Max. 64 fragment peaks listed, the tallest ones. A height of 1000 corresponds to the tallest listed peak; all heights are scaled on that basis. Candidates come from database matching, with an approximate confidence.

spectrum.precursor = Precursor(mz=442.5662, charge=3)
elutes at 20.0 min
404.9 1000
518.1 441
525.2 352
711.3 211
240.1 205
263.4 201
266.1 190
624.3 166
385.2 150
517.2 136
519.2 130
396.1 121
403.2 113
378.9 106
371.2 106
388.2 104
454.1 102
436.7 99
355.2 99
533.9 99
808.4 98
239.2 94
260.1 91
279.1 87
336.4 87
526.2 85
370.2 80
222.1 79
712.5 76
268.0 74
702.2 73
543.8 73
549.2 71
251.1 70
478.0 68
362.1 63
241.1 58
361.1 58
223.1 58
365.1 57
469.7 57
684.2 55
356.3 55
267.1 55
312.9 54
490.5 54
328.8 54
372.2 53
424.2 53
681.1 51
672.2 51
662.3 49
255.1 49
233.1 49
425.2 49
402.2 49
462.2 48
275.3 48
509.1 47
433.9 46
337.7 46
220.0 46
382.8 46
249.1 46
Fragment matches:
mz,ion
260.1,y2 +LK
388.2,y3 +Q
525.2,y4 +H
624.3,y5 +V
711.3,y6 +S
808.4,y7 +P
404.9,y7(2+)
462.2,y8(2+) +D
543.8,y9(2+) +Y
240.1,b2 +[Gln->pyro-Glu]-QK
403.2,b3 +Y
518.1,b4 +D
702.2,b6 +PS
469.7,b8(2+) +VH
533.9,b9(2+) +Q
370.2,y3-H2O
371.2,y3-NH3
222.1,b2-H2O
385.2,b3-H2O
684.2,b6-H2O
436.7,parent-H2O(3+)
519.2,b4 iso1
526.2,y4 iso1
Match: [Gln->pyro-Glu]-QKYDPSVHQLK
Estimated probability: 0.99
Modifications: cyclisation to pyroglutamate on the N-terminus; Chemical formula: C60H92N16O18; Calculated mass: 1324.6776 Da; Matched intensity: 57%; Bonds covered: 8 of 10; Neutral mass: 1324.677 Da; Residues whose order the peaks leave open: Q1-K2, L10-K11

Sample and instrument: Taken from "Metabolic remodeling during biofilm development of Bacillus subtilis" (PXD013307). The sample derives from Bacillus subtilis subsp. subtilis NCIB 3610 = ATCC 6051 = DSM 10. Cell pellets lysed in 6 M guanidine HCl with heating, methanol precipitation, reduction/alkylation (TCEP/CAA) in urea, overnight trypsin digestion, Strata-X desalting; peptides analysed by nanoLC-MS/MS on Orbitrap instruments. Experimental condition: strain: NCIB 3610; material: pellicle biofilm cells; time: 28 h. The sample was digested using trypsin. Acquired with HCD fragmentation. Fragments were measured at unit resolution, so match them within 0.5 m/z.